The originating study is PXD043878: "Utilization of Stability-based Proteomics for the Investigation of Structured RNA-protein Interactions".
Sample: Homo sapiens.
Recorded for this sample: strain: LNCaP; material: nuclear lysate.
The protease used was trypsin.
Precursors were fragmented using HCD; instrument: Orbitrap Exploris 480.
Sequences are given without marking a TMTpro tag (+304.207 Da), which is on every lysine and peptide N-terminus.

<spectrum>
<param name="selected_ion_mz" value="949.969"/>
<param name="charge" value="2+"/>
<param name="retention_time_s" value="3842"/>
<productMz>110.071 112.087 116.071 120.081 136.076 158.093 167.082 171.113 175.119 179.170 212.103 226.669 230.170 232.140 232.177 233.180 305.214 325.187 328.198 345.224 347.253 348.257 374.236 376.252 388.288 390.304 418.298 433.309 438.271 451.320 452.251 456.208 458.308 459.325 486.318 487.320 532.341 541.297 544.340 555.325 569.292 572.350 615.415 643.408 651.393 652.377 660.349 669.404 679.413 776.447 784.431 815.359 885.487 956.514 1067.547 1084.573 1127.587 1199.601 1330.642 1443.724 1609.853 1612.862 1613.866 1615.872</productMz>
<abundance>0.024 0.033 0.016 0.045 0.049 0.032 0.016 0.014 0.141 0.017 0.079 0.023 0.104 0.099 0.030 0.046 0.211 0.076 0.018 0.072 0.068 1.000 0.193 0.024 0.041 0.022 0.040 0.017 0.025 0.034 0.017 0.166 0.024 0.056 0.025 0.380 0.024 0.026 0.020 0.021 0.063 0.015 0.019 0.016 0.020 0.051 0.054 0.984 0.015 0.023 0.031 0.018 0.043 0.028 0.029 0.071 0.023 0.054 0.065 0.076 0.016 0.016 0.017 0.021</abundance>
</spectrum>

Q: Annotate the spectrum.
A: imm R-NH3 = 112.087; y1-NH3 = 158.093; LG internal = 171.113; y1 = 175.119; PN internal = 212.103; y2 = 232.140; intact tag = 305.214; PNI internal = 325.187; y3-NH3 = 328.198; y3 = 345.224; PNIL internal = 438.271; b1 = 456.208; y4 = 458.308; a2 = 541.297; y5-NH3 = 555.325; b2 = 569.292; y5 = 572.350; y6-NH3 = 652.377; y6 = 669.404; y7 = 784.431; b4 = 815.359; y9 = 956.514; y10-NH3 = 1067.547; y10 = 1084.573; y11 = 1199.601; y12 = 1330.642; y13 = 1443.724

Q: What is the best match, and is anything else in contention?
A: C[+47.9847]LMDQATDPNILGR
P(correct): 90%

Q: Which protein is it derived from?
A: DNA-dependent protein kinase catalytic subunit (PRKDC, P78527), residues 4106 to 4119.